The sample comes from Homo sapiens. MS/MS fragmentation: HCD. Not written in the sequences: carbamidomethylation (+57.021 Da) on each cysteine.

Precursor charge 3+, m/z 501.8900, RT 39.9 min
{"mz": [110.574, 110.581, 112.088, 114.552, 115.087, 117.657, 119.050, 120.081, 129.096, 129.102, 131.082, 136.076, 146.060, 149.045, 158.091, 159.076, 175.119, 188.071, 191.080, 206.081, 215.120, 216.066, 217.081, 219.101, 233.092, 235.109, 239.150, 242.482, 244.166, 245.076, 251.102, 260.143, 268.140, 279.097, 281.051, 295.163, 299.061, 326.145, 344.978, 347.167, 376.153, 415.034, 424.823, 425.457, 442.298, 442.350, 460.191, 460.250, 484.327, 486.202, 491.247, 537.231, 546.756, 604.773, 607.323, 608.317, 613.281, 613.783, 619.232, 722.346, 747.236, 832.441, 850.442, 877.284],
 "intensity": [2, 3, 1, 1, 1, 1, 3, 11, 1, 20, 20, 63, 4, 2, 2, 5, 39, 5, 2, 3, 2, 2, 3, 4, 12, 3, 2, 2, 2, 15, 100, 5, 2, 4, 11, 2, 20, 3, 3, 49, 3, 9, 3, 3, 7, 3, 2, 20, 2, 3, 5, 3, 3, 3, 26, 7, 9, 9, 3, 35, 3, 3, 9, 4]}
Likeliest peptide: N(deam)YDEMKDFIGDR
Estimated probability: 55%
Not ruled out: NYDEMKDFIGDR picked at isotope +1, 35%
Either deamidation, or the instrument picked a heavier isotope.
From protein: AF4/FMR2 family member 4 (AFF4, Q9UHB7)
Protein positions: 58-69
Taxon: Homo sapiens
Neutral mass: 1502.648 Da
Assignments (first sequence): 175.119 y1, 347.167 y3, 460.250 y4, 607.323 y5, 722.346 y6, 850.442 y7, 491.247 y8^2, 613.281 y10^2, 279.097 b2, 158.091 y1-NH3, 295.163 y5-H2O^2, 832.441 y7-H2O, 546.756 y9-H2O^2, 604.773 y10-NH3^2, 251.102 a2, 217.081 internal DE-CO, 245.076 internal DE, 260.143 internal MK, 112.088 immonium R-NH3, 120.081 immonium F, 136.076 immonium Y, 613.783 y10^2 M+1